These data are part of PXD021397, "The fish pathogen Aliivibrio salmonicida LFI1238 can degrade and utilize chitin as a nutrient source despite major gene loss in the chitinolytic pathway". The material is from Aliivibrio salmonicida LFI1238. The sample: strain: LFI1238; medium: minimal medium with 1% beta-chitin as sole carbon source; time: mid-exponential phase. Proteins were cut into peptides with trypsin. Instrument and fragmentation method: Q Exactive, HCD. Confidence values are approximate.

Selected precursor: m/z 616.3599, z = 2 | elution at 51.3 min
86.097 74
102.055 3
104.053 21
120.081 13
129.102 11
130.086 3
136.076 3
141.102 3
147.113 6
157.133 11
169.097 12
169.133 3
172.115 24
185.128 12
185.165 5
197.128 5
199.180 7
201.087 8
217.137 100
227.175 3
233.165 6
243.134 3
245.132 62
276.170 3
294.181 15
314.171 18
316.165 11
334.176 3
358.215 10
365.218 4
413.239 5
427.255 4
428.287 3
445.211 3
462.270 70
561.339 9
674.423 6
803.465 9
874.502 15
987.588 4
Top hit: MLIAEIVPAFK
P(correct): 0.99
PTMs: none
Formula: C59H98N12O14S
Mass error: +0.5 ppm
Explained intensity: 92%
Bonds covered: 9 of 10
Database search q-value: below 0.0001
Protein: Ascorbate-specific PTS system EIIC component (VSAL_II0824, B6ES92)
Taxon: Aliivibrio salmonicida
Order not fixed by the main ion series: M1-L2
Annotation: 147.11 is y1 | 294.18 is y2 | 365.22 is y3 | 462.27 is y4 | 561.34 is y5 | 674.42 is y6 | 803.47 is y7 | 874.50 is y8 | 987.59 is y9 | 245.13 is b2 | 358.22 is b3 | 129.10 is y1-H2O | 130.09 is y1-NH3 | 276.17 is y2-H2O | 217.14 is a2 | 141.10 is int. PA-CO | 157.13 is int. IA-CO | 169.10 is int. PA | 169.13 is int. VP-CO | 185.13 is int. IA | 197.13 is int. VP | 199.18 is int. LI-CO | 201.09 is int. AE | 227.18 is int. LI | 243.13 is int. EI | 314.17 is int. IAE | 316.17 is int. PAF | 413.24 is int. AEIV | 427.26 is int. LIAE | 86.10 is imm. L/I | 102.06 is imm. E | 104.05 is imm. M | 120.08 is imm. F